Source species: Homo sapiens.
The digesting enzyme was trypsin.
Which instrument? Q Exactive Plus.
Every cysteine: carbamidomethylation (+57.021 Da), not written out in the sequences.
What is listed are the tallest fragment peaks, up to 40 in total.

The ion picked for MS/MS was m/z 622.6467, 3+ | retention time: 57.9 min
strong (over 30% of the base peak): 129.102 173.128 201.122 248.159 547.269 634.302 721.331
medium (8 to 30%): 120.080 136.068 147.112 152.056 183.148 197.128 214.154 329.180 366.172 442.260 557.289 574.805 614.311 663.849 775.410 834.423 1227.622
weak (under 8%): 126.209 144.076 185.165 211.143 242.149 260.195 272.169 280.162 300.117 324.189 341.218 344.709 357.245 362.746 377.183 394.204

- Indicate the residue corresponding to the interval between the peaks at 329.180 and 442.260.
  The spacing of 113.080 matches leucine or isoleucine (L/I), whose residue mass is 113.084.

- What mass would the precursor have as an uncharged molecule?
  Subtract 1.00728 from the m/z and multiply the result by 3: 1864.918 Da.

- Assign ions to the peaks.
  147.112: y1, 248.159: y2, 547.269: y5, 634.302: y6, 721.331: y7, 834.423: y8, 201.122: b2, 329.180: b3, 442.260: b4, 129.102: y1-H2O, 557.289: y11-H3PO4^2+, 1227.622: y13-H3PO4, 614.311: y13-H3PO4^2+, 663.849: y14-H3PO4^2+, 173.128: a2, 183.148: int PL-CO, 211.143: int PL, 214.154: int QL-CO, 242.149: int QL, 300.117: int PSD, 341.218: int VQL

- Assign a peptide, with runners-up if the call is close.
  TVQLVGGLS[Phospho]PLSSPSDTK, near certain, 99%